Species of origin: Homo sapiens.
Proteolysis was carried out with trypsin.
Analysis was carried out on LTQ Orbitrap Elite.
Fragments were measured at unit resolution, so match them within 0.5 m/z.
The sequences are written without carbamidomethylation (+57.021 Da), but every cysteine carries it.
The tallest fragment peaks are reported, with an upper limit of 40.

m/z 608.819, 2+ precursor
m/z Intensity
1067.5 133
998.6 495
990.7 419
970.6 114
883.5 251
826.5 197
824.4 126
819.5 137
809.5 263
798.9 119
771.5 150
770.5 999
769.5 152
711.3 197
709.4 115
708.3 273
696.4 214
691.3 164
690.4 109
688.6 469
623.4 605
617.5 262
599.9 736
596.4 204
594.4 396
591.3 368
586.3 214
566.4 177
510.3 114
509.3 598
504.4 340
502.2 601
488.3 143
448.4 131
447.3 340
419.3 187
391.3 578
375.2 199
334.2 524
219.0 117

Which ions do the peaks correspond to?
[(509.3, "y4"), (623.4, "y5 +N"), (770.5, "y6 +F"), (883.5, "y7 +L"), (998.6, "y8 +D"), (219.0, "b2 +AF"), (334.2, "b3 +D"), (447.3, "b4 +L"), (594.4, "b5 +F"), (708.3, "b6 +N"), (690.4, "b6-H2O"), (691.3, "b6-NH3"), (419.3, "a4"), (599.9, "precursor-H2O^2"), (448.4, "b4+i"), (510.3, "y4+i"), (709.4, "b6+i"), (771.5, "y6+i")]

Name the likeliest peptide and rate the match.
AFDLFNPNFK(+4)
How sure: 99%

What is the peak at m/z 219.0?
The m/z 219.0 peak is b2, meaning the first 2 residues (AF), charge 1+.

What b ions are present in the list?
b2, b3, b4, b5 and b6.

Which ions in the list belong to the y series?
y4, y5, y6, y7 and y8.

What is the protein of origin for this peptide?
Small ribosomal subunit protein mS23 (MRPS23, Q9Y3D9), residues 84 to 93.